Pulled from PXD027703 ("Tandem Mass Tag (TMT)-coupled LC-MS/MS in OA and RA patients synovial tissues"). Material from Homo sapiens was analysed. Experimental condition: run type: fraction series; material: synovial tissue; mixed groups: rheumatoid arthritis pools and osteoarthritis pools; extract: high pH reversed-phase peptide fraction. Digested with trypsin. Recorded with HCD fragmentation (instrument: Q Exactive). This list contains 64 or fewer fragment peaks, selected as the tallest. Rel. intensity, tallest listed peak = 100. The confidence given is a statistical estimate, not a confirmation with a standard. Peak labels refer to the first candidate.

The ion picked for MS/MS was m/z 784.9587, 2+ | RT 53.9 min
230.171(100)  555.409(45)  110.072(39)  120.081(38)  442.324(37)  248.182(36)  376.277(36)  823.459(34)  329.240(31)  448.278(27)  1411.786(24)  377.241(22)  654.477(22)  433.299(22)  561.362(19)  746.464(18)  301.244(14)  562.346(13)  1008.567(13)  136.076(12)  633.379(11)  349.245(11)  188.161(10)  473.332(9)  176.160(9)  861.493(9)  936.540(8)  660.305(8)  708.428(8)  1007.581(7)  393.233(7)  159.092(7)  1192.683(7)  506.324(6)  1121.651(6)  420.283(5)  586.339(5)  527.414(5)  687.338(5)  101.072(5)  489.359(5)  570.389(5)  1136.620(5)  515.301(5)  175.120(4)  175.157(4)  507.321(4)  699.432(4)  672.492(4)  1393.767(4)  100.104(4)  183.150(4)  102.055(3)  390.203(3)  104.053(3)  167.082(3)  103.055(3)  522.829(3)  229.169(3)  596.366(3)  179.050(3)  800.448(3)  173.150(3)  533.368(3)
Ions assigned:
* 102.06 = Imm-E
* 120.08 = Imm-F
* 230.17 = whole tag
* 349.25 = a1
* 376.28 = y1
* 377.24 = b1
* 420.28 = a2
* 433.30 = y2
* 448.28 = b2
* 533.37 = a3
* 561.36 = b3
* 562.35 = y3
* 633.38 = y4
* 708.43 = b4
* 746.46 = y5
* 823.46 = b5
* 861.49 = y6
* 936.54 = b6
* 1007.58 = b7
* 1008.57 = y7
* 1121.65 = y8
* 1136.62 = b8
* 1192.68 = y9
Peptide call: [TMT6plex]-FALFDLAEGK[TMT6plex] (very strong)
PTMs: a TMT 6/10/11-plex tag on the N-terminus and a TMT 6/10/11-plex tag on K10 | Formula: C69[13C]8H119N13[15N]2O19 | Calculated monoisotopic mass: 1567.9016 Da | Precursor error: +0.8 ppm | Bond coverage: 9 of 9 | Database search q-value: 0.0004 | Neutral mass: 1567.903 Da | Order taken from the database: none